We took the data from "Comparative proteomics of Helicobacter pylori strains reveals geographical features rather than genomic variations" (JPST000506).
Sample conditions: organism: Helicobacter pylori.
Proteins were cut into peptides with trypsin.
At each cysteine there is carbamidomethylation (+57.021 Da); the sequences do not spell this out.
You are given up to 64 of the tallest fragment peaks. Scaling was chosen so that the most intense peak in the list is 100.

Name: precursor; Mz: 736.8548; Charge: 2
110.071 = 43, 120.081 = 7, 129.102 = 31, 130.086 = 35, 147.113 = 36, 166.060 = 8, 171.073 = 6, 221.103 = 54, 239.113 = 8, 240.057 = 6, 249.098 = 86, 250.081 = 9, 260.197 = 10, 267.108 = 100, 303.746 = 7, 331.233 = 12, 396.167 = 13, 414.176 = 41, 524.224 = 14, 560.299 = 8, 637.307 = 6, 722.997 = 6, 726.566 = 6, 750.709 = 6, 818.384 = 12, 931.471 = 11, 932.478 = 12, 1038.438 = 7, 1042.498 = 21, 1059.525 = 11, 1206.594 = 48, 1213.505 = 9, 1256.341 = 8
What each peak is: 147.113 = y1+ +K | 260.197 = y2+ +L | 331.233 = y3+ +A | 560.299 = y5+ +ND | 818.384 = y7+ +EE | 931.471 = y8+ +L | 1059.525 = y9+ +Q | 1206.594 = y10+ +F | 267.108 = b2+ +EH | 414.176 = b3+ +F | 1213.505 = b10+ | 129.102 = y1-H2O+ | 130.086 = y1-NH3+ | 1042.498 = y9-NH3+ | 249.098 = b2-H2O+ | 396.167 = b3-H2O+ | 524.224 = b4-H2O+ | 637.307 = b5-H2O+ | 239.113 = a2+ | 110.071 = imm H | 120.081 = imm F | 932.478 = y8+ iso1
Candidates, best first:
* EHFQLEENDALK	firm
Calculated mass: 1471.6943 Da | Mass error: +0.5 ppm | Matched intensity: 82% | Bond coverage: 8 of 11 | Residues the ladder does not order: E1-H2, N8-D9